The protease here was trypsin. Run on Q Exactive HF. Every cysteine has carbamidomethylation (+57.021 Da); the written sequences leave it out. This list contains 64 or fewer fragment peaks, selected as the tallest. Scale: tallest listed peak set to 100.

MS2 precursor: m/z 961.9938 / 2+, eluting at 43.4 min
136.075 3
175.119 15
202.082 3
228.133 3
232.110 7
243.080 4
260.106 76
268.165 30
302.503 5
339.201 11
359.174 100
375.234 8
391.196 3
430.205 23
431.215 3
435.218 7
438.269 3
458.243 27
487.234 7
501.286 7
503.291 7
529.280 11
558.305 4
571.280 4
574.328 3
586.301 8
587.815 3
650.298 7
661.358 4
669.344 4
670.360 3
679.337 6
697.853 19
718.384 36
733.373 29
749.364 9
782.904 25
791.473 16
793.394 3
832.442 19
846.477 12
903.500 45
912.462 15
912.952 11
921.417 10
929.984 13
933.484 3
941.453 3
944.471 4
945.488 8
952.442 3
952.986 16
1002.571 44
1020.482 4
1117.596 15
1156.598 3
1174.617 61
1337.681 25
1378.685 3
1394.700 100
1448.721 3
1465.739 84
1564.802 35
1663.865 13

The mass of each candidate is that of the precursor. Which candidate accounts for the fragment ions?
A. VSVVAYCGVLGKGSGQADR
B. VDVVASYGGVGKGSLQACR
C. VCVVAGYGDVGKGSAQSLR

C. Looking at matched b and y ions, we get 2 for A, 2 for B and 31 for C.

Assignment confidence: 99%
Explained peaks:
mz,ion
136.075,imm(Y)
175.119,y1+
228.133,int(VAG)
232.110,a2+
260.106,b2+
359.174,b3+
375.234,y3+
391.196,int(VAGY)
458.243,b4+
501.286,a5+
503.291,y4+
529.280,b5+
558.305,a6+
574.328,y5+
586.301,b6+
587.815,y12++
661.358,y6+
669.344,y13++
697.853,y14++
718.384,y7+
733.373,y15++
749.364,b7+
782.904,y16++
832.442,y17++
846.477,y8+
903.500,y9+
912.462,y18++
921.417,b9+
952.986,precursor-H2O++
1002.571,y10+
1020.482,b10+
1117.596,y11+
1156.598,y12-H2O+
1174.617,y12+
1337.681,y13+
1394.700,y14+
1448.721,y15-NH3+
1465.739,y15+
1564.802,y16+
1663.865,y17+